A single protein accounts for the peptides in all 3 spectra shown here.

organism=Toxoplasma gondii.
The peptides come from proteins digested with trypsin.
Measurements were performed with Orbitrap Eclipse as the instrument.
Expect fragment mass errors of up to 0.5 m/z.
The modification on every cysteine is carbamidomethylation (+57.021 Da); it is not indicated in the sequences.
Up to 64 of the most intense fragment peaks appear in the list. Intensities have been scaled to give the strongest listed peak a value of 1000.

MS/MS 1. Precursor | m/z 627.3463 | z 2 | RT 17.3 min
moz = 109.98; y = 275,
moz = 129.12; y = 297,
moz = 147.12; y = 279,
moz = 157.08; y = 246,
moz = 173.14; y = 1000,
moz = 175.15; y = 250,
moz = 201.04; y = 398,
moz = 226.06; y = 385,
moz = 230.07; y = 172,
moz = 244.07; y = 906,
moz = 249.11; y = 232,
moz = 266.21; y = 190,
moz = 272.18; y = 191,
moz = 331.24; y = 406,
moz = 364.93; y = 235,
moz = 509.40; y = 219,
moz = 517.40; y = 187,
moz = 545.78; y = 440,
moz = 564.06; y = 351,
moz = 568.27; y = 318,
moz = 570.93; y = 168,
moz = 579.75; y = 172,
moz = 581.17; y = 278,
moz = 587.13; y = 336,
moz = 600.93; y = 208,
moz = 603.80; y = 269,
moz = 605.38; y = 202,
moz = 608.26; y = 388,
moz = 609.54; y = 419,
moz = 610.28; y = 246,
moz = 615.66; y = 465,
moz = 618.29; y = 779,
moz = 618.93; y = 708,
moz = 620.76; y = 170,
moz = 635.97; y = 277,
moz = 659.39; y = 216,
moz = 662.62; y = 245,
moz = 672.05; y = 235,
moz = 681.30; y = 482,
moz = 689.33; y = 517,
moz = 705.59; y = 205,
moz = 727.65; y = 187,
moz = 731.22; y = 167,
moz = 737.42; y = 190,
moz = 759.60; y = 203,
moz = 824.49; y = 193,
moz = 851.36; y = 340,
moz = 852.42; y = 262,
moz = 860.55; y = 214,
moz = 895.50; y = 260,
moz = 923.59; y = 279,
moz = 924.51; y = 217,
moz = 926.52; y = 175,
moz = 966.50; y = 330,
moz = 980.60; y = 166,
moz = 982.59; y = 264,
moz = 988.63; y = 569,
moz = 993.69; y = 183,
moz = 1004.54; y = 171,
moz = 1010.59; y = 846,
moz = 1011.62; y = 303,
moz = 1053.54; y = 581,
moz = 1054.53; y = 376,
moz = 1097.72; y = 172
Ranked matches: {"RPAPSVESVSPK": "99%"}
What each peak is:
a1 or y1-H2O 129.12
y1 147.12
a2 or y2-H2O 226.06
y2 244.07
y3 331.24
b5 509.40
y5 517.40
b6 608.26
prec-H2O++ 618.29
b7 737.42
b8 824.49
b9 923.59
y10-H2O or a10 982.59
b10 1010.59
b10 13C 1011.62
y11 1097.72

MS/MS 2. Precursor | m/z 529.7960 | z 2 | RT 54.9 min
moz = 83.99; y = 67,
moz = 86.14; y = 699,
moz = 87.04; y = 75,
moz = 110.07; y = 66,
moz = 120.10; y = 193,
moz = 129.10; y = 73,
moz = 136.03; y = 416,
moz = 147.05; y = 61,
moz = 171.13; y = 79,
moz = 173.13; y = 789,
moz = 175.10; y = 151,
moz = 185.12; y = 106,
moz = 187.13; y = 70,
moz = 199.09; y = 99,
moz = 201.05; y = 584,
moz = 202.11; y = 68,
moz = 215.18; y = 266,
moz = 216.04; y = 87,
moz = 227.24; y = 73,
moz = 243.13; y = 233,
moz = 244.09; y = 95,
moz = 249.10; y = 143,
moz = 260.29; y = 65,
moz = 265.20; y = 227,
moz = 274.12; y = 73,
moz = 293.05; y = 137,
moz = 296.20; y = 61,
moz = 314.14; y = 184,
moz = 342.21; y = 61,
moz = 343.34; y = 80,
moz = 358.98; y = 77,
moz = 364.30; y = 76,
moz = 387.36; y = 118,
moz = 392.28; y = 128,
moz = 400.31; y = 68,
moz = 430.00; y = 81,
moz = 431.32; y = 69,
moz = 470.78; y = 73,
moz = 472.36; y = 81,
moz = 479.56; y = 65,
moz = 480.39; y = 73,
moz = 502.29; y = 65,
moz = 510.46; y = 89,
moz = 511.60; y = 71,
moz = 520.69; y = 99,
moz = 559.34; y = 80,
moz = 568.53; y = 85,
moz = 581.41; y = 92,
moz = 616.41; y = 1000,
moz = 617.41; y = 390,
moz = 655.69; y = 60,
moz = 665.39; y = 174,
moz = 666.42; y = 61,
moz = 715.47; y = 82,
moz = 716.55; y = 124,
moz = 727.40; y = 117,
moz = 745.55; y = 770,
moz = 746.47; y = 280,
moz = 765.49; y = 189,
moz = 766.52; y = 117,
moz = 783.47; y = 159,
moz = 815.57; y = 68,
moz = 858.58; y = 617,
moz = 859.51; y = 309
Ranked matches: {"SLLEGGDVLR": "99%"}
What each peak is:
imm L/I 86.14
a2 173.13
y1 175.10
b2 201.05
b3-H2O 296.20
b3 314.14
y3 387.36
y8++ 430.00
y4 502.29
prec-H2O++ 520.69
y5 559.34
y6 616.41
y6 13C 617.41
y7-H2O 727.40
y7 745.55
y7 13C 746.47
y8 858.58
y8 13C 859.51

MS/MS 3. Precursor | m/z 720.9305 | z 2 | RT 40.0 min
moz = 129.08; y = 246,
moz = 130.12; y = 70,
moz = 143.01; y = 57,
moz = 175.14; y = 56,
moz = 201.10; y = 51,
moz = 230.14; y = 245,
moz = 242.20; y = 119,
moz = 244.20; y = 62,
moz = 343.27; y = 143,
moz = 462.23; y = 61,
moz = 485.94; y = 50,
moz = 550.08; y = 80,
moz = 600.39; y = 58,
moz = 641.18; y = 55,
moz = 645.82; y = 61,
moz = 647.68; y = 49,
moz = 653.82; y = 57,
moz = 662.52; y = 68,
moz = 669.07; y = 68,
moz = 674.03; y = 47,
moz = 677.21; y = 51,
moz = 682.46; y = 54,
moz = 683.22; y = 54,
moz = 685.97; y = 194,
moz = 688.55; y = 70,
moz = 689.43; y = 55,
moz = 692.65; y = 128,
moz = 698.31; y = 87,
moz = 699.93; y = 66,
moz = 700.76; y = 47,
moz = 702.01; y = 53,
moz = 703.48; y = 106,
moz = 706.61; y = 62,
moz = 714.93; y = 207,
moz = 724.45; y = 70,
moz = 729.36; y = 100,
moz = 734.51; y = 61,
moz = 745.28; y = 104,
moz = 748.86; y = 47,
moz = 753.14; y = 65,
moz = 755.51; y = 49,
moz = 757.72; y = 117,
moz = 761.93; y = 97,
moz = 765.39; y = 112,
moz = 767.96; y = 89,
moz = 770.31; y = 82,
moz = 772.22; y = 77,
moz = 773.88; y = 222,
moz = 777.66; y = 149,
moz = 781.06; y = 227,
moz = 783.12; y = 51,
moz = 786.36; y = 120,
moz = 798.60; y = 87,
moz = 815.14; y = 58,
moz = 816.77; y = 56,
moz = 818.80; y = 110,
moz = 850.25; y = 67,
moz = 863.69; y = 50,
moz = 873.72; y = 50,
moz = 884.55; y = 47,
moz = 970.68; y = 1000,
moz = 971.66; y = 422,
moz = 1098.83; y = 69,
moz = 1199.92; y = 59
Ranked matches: {"AAVTKPGALSVSALR": "99%"}
What each peak is:
b2 143.01
y1 175.14
b3 242.20
b4 343.27
y10++ 485.94
y11++ 550.08
y12++ 600.39
y7 745.28
y8-H2O 798.60
y9 873.72
y10 970.68
y10 13C 971.66
y11 1098.83
y12 1199.92

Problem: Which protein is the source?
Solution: Leucine rich repeat-containing protein (TGME49_294930, A0A125YW80).

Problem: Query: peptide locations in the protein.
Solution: AAVTKPGALSVSALR (199-213), SLLEGGDVLR (432-441), RPAPSVESVSPK (759-770).

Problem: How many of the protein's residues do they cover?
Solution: A total of 37 of 774 residues (5%).